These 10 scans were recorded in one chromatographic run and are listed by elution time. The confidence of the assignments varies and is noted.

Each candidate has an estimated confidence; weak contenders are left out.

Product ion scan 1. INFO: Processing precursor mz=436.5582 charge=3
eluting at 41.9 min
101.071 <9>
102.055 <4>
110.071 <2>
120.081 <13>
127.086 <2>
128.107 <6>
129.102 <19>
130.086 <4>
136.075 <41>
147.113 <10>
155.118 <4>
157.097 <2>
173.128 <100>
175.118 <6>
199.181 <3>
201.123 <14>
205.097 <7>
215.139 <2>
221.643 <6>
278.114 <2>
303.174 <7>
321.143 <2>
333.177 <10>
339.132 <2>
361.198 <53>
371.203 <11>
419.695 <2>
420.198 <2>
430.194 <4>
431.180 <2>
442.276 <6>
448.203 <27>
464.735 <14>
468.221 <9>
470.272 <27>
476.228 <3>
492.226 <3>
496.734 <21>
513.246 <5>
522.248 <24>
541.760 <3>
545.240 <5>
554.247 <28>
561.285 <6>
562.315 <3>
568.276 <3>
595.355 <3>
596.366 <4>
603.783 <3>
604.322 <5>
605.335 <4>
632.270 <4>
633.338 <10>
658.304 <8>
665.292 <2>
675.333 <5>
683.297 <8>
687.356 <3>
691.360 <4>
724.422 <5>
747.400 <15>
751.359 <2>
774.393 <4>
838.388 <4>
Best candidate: VRDVYNIN(+0.98)GEK - very strong
PTMs: deamidation on N8 | Calculated monoisotopic mass: 1306.6517 Da | Intensity explained: 34% | Bonds covered: 7 of 10 | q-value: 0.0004
Assignments: Imm-Y (136.075); y4 (448.203); b4 (470.272); y1-H2O (129.102); b2-NH3++ (120.081); b3 (371.203); y1 (147.113); b5 (633.338); y3 (333.177); y6-NH3 (658.304); y5 (561.285); a4 (442.276); y6 (675.333); y7 (838.388); y1-NH3 (130.086); y4-H2O (430.194); Imm-E (102.055); y4-NH3 (431.180); y7++ 13C (420.198); y7++ (419.695)

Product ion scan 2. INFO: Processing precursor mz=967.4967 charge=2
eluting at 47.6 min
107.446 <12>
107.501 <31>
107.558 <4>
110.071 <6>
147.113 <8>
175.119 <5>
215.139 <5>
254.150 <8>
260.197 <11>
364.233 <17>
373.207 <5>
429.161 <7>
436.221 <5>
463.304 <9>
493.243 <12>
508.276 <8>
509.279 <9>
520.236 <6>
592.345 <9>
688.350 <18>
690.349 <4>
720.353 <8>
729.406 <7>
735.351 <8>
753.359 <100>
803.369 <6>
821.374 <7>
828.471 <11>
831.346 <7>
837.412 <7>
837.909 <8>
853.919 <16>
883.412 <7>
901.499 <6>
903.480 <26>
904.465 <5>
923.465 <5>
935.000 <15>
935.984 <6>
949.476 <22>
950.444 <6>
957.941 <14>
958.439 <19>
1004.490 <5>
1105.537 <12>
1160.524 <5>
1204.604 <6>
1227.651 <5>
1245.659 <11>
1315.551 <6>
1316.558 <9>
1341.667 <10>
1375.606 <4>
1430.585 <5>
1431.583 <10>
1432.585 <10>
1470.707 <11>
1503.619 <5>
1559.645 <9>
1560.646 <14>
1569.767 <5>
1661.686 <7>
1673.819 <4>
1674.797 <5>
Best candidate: LLHVEHVTSTQPESDIK at M+1 - strong
PTMs: none | Calculated monoisotopic mass: 1931.9953 Da | Intensity explained: 30% | Bonds covered: 10 of 16 | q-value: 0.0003
Assignments: y6 (688.350); b3 (364.233); y15++ (853.919); y10 (1105.537); b11 (1245.659); y2 (260.197); b7 (828.471); y13 (1470.707); y12 (1341.667); b5 (592.345); b4 (463.304); b15++ 13C (837.909); y1 (147.113); b6 (729.406); b15++ (837.412); int(PESD) (429.161); y11 (1204.604); Imm-H (110.071); y14 (1569.767); y9 (1004.490); b11-H2O (1227.651); b15 (1673.819)

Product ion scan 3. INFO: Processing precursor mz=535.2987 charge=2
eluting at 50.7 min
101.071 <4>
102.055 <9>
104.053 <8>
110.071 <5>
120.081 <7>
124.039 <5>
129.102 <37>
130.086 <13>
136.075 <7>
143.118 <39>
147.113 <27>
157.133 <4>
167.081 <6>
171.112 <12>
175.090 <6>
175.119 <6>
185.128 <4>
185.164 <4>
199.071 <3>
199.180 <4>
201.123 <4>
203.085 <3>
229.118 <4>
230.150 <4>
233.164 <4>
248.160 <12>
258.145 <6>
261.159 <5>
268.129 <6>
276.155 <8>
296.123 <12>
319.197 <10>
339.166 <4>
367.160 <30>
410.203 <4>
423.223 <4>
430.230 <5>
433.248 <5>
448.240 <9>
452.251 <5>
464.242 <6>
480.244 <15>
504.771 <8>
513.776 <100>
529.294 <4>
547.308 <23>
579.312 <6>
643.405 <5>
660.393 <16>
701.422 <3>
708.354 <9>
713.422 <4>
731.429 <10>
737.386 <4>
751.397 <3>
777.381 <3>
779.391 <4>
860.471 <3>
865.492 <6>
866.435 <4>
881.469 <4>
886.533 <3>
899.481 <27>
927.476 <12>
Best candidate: AVGE(-18.01)AIVEATK - moderate
Assignments: a2 (143.118); y1-H2O (129.102); y1 (147.113); y9 (899.481); y5 (547.308); y6 (660.393); y1-NH3 (130.086); b2 (171.112); y2 (248.160); y3 (319.197); y7 (731.429); y4 (448.240); Imm-E (102.055); int(VGE(-18.01)) (268.129); y4-H2O (430.230); y9-H2O (881.469); b5 (410.203); b4 (339.166); y7-H2O (713.422); y5-H2O (529.294); y2-H2O (230.150); b8 (751.397)

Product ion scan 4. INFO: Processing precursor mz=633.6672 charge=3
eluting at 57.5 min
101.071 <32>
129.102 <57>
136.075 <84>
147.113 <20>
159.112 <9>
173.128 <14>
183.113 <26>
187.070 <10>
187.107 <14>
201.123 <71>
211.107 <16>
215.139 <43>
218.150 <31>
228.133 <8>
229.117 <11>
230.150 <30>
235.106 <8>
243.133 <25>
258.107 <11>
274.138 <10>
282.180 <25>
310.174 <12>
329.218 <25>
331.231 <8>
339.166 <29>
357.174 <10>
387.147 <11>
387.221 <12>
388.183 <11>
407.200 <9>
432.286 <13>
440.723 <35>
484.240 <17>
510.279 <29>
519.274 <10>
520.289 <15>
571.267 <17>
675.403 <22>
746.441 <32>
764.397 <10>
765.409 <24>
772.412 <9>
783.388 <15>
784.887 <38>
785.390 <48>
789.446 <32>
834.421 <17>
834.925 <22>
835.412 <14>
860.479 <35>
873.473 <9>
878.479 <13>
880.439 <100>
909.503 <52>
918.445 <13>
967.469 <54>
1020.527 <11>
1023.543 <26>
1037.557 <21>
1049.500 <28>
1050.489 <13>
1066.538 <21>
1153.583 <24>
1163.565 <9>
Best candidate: TKVPTAHIMTEDGDLIR at M+2 - very weak
Assignments: y14++ 13C (785.390); y14++ (784.887); b2 (230.150); y9 (1049.500); b3 (329.218); y15++ 13C (834.925); y15++ (834.421); y8 (918.445)

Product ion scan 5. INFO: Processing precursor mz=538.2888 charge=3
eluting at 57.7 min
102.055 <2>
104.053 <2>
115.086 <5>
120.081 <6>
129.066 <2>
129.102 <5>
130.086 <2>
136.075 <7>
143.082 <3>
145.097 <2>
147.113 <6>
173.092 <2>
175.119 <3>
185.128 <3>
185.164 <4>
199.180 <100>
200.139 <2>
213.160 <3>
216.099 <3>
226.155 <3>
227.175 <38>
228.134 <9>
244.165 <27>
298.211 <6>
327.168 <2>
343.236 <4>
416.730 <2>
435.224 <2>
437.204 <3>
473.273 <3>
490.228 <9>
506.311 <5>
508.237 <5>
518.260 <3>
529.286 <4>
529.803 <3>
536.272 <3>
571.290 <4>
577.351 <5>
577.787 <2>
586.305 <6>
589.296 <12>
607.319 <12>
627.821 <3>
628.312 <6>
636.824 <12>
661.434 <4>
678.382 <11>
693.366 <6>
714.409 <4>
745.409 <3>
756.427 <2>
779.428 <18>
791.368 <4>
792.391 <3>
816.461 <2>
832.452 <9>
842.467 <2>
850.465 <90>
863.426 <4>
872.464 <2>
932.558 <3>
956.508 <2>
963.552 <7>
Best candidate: GGLLTNTNQHAAFLR - strong
PTMs: none | Calculated monoisotopic mass: 1611.8481 Da | Intensity explained: 15% | Bonds covered: 10 of 14 | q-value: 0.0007
Assignments: y11++ (636.824); b3 (228.134); y11-NH3++ (628.312); y12++ (693.366); Imm-F (120.081); y10++ (586.305); y4 (506.311); y5 (577.351); y6 (714.409); y9++ (529.286); y1 (175.119); y11-H2O++ (627.821); y7 (842.467); y10-NH3++ (577.787); a3 (200.139); y8 (956.508)

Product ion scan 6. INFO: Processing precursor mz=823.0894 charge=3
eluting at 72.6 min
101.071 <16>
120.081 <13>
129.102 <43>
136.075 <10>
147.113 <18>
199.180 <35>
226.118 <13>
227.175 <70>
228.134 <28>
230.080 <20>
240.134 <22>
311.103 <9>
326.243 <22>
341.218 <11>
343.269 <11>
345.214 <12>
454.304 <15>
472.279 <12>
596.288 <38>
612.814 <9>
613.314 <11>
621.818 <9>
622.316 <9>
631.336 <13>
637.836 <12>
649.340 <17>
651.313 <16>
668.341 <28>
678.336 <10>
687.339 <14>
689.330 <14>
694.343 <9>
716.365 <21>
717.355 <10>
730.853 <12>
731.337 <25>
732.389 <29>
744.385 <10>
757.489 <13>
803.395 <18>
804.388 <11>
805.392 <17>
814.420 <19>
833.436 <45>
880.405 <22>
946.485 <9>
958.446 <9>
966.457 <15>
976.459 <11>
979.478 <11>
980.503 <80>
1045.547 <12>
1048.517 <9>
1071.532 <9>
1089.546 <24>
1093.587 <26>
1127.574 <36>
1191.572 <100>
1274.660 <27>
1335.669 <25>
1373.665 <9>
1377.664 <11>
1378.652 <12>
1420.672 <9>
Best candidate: EKIDKLNQADSMIFTTENQLK at M+1 - strong
PTMs: none | Calculated monoisotopic mass: 2465.2472 Da | Intensity explained: 31% | Bonds covered: 8 of 20 | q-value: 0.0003 | From protein: Chaperone protein DnaK (dnaK, A0A6N2W131) | Taxon: Bacteroides intestinalis
Assignments: y8 (980.503); y7 (833.436); y1-H2O (129.102); y6 (732.389); y9 (1093.587); b2-H2O (240.134); y1 (147.113); Imm-Q (101.071); b12++ (687.339); y5 (631.336); Imm-F (120.081); y10++ 13C (613.314); y14-H2O++ (804.388); b12-H2O++ (678.336); b11++ 13C (622.316); y18++ (1048.517); y10++ (612.814); b11++ (621.818); b12 (1373.665)

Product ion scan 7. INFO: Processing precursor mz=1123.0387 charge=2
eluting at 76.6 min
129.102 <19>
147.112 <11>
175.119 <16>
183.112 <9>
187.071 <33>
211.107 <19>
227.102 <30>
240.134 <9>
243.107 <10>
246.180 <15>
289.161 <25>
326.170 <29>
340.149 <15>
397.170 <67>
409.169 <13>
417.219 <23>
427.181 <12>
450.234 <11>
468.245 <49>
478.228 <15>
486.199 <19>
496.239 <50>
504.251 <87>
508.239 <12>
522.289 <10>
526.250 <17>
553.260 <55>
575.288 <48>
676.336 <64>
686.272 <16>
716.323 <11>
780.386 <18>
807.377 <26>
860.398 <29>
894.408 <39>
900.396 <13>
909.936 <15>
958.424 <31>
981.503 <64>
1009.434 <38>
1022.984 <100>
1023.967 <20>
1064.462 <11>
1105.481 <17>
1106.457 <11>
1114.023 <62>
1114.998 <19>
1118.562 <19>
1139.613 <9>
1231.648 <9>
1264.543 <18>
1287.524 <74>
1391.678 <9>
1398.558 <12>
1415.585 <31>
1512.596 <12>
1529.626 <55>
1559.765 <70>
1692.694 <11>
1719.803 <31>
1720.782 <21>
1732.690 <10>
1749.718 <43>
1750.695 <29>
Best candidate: AC(+57.02)ADNSIMKNPGIVSAFSYAK at M+1 - very weak; or AC(+57.02)ADN(+0.98)SIMKNPGIVSAFSYAK - very weak
Deamidation and a 13C precursor both add about 1 Da.
Assignments, taking the likeliest candidate: p-NH3++ (1114.023); y4 (468.245); y1-H2O (129.102); b10 (1105.481); y1 (147.112); y4-H2O (450.234); y11 (1139.613)

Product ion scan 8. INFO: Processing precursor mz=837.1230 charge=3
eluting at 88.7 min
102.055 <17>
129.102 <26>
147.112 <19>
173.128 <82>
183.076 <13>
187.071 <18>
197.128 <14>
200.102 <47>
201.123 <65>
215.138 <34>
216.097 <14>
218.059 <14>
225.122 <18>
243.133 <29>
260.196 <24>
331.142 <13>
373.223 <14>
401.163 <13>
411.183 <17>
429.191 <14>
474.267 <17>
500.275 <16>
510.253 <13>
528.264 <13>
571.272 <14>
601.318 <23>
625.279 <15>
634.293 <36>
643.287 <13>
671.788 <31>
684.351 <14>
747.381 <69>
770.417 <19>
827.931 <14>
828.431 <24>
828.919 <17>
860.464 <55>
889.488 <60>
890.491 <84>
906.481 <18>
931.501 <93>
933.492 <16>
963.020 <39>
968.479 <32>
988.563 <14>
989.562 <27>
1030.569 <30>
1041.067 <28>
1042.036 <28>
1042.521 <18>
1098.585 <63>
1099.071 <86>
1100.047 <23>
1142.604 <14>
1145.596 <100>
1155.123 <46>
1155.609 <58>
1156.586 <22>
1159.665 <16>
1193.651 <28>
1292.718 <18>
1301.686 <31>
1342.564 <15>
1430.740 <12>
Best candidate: SLLN(+0.98)GVLVQDRDLNIEKPEDLK - strong
PTMs: deamidation on N4 | Calculated monoisotopic mass: 2508.3435 Da | Intensity explained: 24% | Bonds covered: 8 of 21 | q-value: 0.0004 | From protein: Bifunctional purine biosynthesis protein PurH (purH, A0A415A727) | Taxon: Bacteroides intestinalis
Assignments: a2 (173.128); b2 (201.123); y19++ (1098.585); y20++ (1155.123); y16++ (963.020); y18++ (1041.067); y1-H2O (129.102); y2 (260.196); y5 (601.318); y1 (147.112); y20+++ (770.417); y15++ (906.481); Imm-E (102.055)

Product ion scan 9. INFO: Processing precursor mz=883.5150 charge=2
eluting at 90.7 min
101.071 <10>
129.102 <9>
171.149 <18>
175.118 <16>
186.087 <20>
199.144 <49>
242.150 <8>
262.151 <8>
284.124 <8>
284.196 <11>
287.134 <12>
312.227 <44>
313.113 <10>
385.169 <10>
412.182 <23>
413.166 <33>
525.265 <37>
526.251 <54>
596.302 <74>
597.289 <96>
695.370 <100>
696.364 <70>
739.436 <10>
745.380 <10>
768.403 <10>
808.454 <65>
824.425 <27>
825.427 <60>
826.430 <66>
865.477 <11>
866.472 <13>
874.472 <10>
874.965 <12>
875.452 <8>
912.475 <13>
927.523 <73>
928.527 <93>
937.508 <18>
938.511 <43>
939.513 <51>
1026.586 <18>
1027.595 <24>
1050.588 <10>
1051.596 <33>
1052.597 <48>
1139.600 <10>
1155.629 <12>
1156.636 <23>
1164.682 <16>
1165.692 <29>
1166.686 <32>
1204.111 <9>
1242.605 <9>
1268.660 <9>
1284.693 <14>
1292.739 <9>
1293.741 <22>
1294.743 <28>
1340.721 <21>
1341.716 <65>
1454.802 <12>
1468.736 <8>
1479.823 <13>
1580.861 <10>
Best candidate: VVLIGQEVPEASIAIAR at M+1 - strong
PTMs: none | Calculated monoisotopic mass: 1764.0145 Da | Intensity explained: 26% | Bonds covered: 7 of 16 | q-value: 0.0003
Assignments: y9 13C (928.527); y9 (927.523); y13 13C (1341.716); b2 (199.144); b3 (312.227); y10 13C (1027.595); y11 13C (1156.636); y13 (1340.721); a2 (171.149); y10 (1026.586); y1 (175.118); y11 (1155.629); Imm-Q (101.071); b7 (739.436)

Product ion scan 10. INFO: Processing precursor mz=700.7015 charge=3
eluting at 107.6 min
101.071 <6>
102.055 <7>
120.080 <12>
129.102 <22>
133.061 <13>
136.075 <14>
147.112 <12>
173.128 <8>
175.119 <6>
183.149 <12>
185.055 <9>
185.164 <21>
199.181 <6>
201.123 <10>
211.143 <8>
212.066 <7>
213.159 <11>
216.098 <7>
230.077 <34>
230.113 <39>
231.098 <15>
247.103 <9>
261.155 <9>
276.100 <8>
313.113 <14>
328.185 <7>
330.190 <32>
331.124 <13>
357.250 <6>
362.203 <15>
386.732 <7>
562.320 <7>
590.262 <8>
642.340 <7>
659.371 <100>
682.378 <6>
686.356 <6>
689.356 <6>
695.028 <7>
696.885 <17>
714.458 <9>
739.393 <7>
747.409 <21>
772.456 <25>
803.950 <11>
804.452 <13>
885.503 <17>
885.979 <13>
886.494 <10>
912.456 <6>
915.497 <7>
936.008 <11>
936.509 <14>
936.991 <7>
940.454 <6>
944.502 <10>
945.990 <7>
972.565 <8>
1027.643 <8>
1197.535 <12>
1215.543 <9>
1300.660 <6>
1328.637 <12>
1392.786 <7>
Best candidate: none found

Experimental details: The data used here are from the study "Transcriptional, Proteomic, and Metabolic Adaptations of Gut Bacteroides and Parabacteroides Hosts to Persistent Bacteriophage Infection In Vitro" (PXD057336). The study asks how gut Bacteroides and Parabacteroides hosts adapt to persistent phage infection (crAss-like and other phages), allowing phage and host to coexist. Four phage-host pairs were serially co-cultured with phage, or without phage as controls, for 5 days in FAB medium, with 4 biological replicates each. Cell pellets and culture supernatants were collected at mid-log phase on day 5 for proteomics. Pellets and lyophilized supernatants were lysed in SDS/TEAB, reduced with DTT, alkylated with IAA and trypsin-digested on S-Trap columns. 1D nanoLC-MS/MS ran on a 75 cm C18 column with a 140 min gradient on an Orbitrap Exploris 480, top-15 DDA. Enzymatic digestion was performed using trypsin. Instrument: Orbitrap Exploris 480 (fragmentation by HCD).